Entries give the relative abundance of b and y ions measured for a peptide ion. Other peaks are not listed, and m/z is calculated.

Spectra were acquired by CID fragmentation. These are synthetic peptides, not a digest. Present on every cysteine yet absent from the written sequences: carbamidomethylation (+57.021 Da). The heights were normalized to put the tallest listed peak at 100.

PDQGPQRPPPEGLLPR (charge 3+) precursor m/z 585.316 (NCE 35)
213.087; 8 <b2>
272.172; 2 <y2>
341.146; 11 <b3>
385.256; 1 <y3>
390.193; 8 <b7++>
391.232; 4 <y7++>
398.167; 5 <b4>
438.720; 8 <b8++>
439.758; 8 <y8++>
487.246; 7 <b9++>
488.285; 29 <y9++>
498.340; 3 <y4>
535.773; 3 <b10++>
555.361; 10 <y5>
566.335; 21 <y10++>
600.294; 4 <b11++>
623.278; 2 <b6>
630.365; 2 <y11++>
678.891; 53 <y12++>
684.404; 4 <y6>
685.347; 4 <b13++>
707.402; 100 <y13++>
741.889; 3 <b14++>
771.431; 69 <y14++>
779.379; 17 <b7>
781.457; 11 <y7>
828.944; 26 <y15++>
876.432; 2 <b8>
878.509; 5 <y8>
975.562; 11 <y9>

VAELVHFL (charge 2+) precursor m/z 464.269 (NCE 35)
171.113; 37 <b2>
279.170; 7 <y2>
300.155; 19 <b3>
379.216; 7 <y6++>
398.721; 5 <b7++>
413.239; 23 <b4>
414.734; 7 <y7++>
416.229; 24 <y3>
512.308; 11 <b5>
515.298; 37 <y4>
628.382; 34 <y5>
649.367; 8 <b6>
757.424; 100 <y6>
796.435; 4 <b7>
828.461; 14 <y7>

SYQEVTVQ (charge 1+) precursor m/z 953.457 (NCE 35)
446.261; 8 <y4>
508.204; 12 <b4>
575.304; 8 <y5>
607.272; 62 <b5>
703.362; 4 <y6>
708.320; 50 <b6>
807.388; 100 <b7>

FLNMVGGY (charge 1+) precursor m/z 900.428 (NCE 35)
375.203; 18 <b3>
395.193; 5 <y4>
506.243; 20 <b4>
526.233; 8 <y5>
605.312; 100 <b5>
640.276; 18 <y6>
662.333; 22 <b6>
719.354; 21 <b7>
753.360; 6 <y7>

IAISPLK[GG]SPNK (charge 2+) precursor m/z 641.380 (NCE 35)
185.128; 4 <b2>
261.156; 3 <y2>
298.213; 12 <b3>
358.208; 8 <y3>
385.245; 16 <b4>
445.241; 36 <y4>
449.261; 49 <y7++>
482.297; 3 <b5>
492.777; 40 <y8++>
549.319; 81 <y9++>
568.327; 1 <b10++>
584.838; 28 <y10++>
595.381; 3 <b6>
687.378; 11 <y5>
800.462; 6 <y6>
837.519; 24 <b7>
897.515; 100 <y7>
924.551; 9 <b8>
984.547; 83 <y8>
1097.631; 8 <y9>
1135.647; 3 <b10>

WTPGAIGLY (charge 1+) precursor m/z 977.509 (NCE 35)
465.271; 2 <y4>
513.246; 2 <b5>
626.330; 8 <b6>
683.351; 3 <b7>
690.382; 100 <y7>
791.430; 1 <y8>
796.435; 16 <b8>

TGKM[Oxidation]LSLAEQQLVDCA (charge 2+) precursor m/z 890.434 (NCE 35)
250.086; 2 <y2>
287.171; 2 <b3>
365.113; 30 <y3>
434.207; 5 <b4>
464.181; 15 <y4>
474.247; 1 <b9++>
547.291; 32 <b5>
577.265; 23 <y5>
602.306; 4 <b11++>
634.323; 26 <b6>
658.848; 9 <b12++>
705.324; 32 <y6>
708.382; 10 <b13++>
747.407; 81 <b7>
765.895; 32 <b14++>
811.400; 6 <y14++>
818.444; 75 <b8>
833.382; 42 <y7>
839.911; 6 <y15++>
845.911; 31 <b15++>
947.487; 49 <b9>
962.425; 35 <y8>
1033.462; 49 <y9>
1075.545; 48 <b10>
1146.546; 26 <y10>
1203.604; 46 <b11>
1233.578; 31 <y11>
1316.688; 58 <b12>
1346.662; 6 <y12>
1415.756; 100 <b13>
1493.697; 3 <y13>
1530.783; 34 <b14>

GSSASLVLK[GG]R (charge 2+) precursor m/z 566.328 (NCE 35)
175.119; 9 <y1>
303.130; 4 <b4>
371.750; 9 <y5++>
390.162; 5 <b5>
415.266; 2 <y6++>
417.257; 56 <y2>
450.785; 18 <y7++>
494.301; 15 <y8++>
503.246; 13 <b6>
530.341; 100 <y3>
537.817; 8 <y9++>
602.314; 19 <b7>
629.409; 92 <y4>
715.398; 15 <b8>
742.493; 37 <y5>
829.525; 47 <y6>
900.562; 7 <y7>
957.536; 26 <b9>
987.595; 1 <y8>

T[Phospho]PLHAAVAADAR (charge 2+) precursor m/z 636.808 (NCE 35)
246.156; 27 <y2>
392.158; 1 <b3>
432.220; 3 <y4>
441.233; 100 <y9++>
497.775; 21 <y10++>
503.257; 6 <y5>
514.234; 2 <b10++>
529.217; 2 <b4>
546.301; 42 <y11++>
600.254; 4 <b5>
602.326; 4 <y6>
671.291; 2 <b6>
673.363; 7 <y7>
744.400; 8 <y8>
770.360; 3 <b7>
841.397; 1 <b8>
881.459; 25 <y9>
1027.461; 11 <b10>

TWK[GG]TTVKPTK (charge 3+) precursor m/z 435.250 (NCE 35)
147.113; 1 <y1>
288.134; 20 <b2>
337.216; 1 <y6++>
345.213; 5 <y3>
387.740; 8 <y7++>
416.222; 46 <b6++>
473.308; 3 <y4>
480.269; 21 <b7++>
508.809; 100 <y8++>
530.272; 4 <b3>
572.377; 2 <y5>
579.319; 3 <b9++>
601.848; 11 <y9++>
673.424; 2 <y6>
774.472; 1 <y7>

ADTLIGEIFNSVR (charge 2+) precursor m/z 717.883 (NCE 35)
274.187; 4 <y2>
288.119; 6 <b3>
361.219; 9 <y3>
368.211; 1 <y6++>
401.203; 15 <b4>
461.243; 1 <y8++>
475.262; 26 <y4>
514.287; 34 <b5>
517.785; 9 <y9++>
571.309; 9 <b6>
574.327; 5 <y10++>
622.331; 49 <y5>
624.851; 10 <y11++>
682.364; 10 <y12++>
700.351; 43 <b7>
735.415; 26 <y6>
813.435; 30 <b8>
864.457; 14 <y7>
921.479; 100 <y8>
960.504; 18 <b9>
1034.563; 27 <y9>
1074.547; 9 <b10>
1147.647; 2 <y10>
1161.579; 6 <b11>
1260.647; 7 <b12>

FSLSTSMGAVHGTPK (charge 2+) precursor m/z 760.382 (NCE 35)
235.108; 3 <b2>
244.166; 23 <y2>
345.213; 16 <y3>
348.192; 3 <b3>
383.714; 3 <y8++>
402.235; 23 <y4>
435.224; 10 <b4>
536.271; 6 <b5>
539.294; 61 <y5>
543.274; 13 <y11++>
559.769; 13 <b11++>
586.790; 55 <y12++>
588.279; 6 <b12++>
623.304; 10 <b6>
638.362; 81 <y6>
643.332; 77 <y13++>
687.330; 39 <b14++>
709.399; 26 <y7>
766.421; 90 <y8>
811.365; 3 <b8>
882.403; 13 <b9>
897.461; 68 <y9>
981.471; 19 <b10>
984.493; 84 <y10>
1085.541; 65 <y11>
1118.530; 74 <b11>
1172.573; 58 <y12>
1175.551; 32 <b12>
1276.599; 100 <b13>
1285.657; 10 <y13>
1372.689; 6 <y14>
1373.652; 10 <b14>